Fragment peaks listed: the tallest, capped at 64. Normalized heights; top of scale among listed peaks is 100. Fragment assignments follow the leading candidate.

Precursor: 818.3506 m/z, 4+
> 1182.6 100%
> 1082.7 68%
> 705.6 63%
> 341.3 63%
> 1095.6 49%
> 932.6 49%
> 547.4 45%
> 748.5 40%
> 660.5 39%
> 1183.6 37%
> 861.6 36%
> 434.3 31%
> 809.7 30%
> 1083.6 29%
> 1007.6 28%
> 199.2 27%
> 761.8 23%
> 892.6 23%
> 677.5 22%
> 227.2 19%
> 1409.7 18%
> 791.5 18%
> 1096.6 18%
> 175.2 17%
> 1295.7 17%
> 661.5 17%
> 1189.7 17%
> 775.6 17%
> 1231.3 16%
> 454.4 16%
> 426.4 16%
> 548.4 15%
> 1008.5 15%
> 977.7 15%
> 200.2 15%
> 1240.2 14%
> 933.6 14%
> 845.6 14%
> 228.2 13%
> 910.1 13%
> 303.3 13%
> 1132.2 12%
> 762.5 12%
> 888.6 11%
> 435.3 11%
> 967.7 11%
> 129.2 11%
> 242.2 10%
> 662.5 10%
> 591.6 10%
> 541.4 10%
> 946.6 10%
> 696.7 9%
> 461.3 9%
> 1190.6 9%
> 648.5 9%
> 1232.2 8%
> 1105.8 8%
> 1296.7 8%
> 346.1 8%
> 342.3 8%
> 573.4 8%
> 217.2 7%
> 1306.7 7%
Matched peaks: 547.4 (y(4)), 660.5 (y(5)), 434.3 (y(3)), 1007.6 (y(8)), 892.6 (y(7)), 791.5 (y(6)), 175.2 (y(1)), 661.5 (y(5) M+1), 548.4 (y(4) M+1), 1008.5 (y(8) M+1), 977.7 (y(16)^2), 303.3 (y(2)), 435.3 (y(3) M+1), 967.7 (y(24)^3 or b(16)^2), 242.2 (b(2)), 946.6 (b(24)^3), 217.2 (y(3)^2)
Ranked matches: {"LQESKQ[Deamidated]KDEDDDEEEDDDVDTMLIMQR": 0.40, "LQESKQKDEDDDEEEDDDVDTMLIMQR picked at isotope +1": 0.25, "LQ[Deamidated]ESKQKDEDDDEEEDDDVDTMLIMQR": 0.10}
Neutral mass: 3269.373 Da

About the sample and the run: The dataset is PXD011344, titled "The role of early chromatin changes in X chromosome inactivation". In terms of species, the sample is from Mus musculus. Recorded for this sample: strain: TX1072 female embryonic stem cell line or derived clone; material: embryonic stem cell nuclear extract; extract: anti-FLAG immunoprecipitation, on-bead digest. Protein cleavage by trypsin. The instrument in this experiment was Orbitrap Fusion; ions were fragmented by HCD. Fragment tolerance: 0.5 m/z.